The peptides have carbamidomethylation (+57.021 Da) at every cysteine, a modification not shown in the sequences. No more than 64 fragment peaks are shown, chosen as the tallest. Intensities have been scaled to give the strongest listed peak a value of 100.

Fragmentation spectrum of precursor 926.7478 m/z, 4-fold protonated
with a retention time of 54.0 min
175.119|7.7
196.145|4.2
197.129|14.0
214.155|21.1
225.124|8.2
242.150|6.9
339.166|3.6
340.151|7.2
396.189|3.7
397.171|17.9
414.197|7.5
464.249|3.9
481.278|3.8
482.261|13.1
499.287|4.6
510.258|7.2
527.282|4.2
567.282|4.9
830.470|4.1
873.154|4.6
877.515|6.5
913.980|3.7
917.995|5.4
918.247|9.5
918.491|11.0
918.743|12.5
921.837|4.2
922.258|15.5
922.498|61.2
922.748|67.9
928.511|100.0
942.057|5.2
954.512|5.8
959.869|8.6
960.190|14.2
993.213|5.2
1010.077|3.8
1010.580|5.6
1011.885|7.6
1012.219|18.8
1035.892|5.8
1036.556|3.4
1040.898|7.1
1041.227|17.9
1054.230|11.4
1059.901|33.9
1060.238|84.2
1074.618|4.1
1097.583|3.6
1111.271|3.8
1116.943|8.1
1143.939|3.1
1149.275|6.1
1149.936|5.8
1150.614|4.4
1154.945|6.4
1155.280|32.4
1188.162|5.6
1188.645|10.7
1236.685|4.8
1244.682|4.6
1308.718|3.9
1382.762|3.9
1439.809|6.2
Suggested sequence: QIDGIGSGVNFQLNNQHKFNILILYSTTRKER
Confidence in the match: 90%
Mods: none | Chemical formula: C164H263N49O49 | Monoisotopic mass: 3702.9594 Da | Mass error: +0.7 ppm | Share of listed intensity explained: 59% | Bonds covered: 13 of 31 | Measured neutral mass: 3702.962 Da
Explained peaks:
y(1)	175.119
y(14)++	877.515
y(16)++	1010.077
y(19)++	1188.162
y(20)++	1244.682
y(21)++	1308.718
y(22)+++	921.837
y(23)+++	959.869
y(25)+++	1011.885
y(26)+++	1040.898
y(27)+++	1059.901
y(28)+++	1097.583
y(30)+++	1154.945
b(2)	242.150
b(4)	414.197
b(5)	527.282
b(2)-NH3	225.124
b(3)-H2O	339.166
b(3)-NH3	340.151
b(4)-H2O	396.189
b(4)-NH3	397.171
b(5)-NH3	510.258
b(6)-NH3	567.282
a(2)	214.155
a(5)	499.287
parent-H2O++++	922.258
parent-NH3++++	922.498
parent-NH3++++ 13C	922.748
y(16)++ 13C	1010.580
y(25)+++ 13C	1012.219
y(26)+++ 13C	1041.227
y(27)+++ 13C	1060.238

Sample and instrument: The sample derives from Homo sapiens. The digest was prepared with trypsin. Fragment ions were generated by HCD.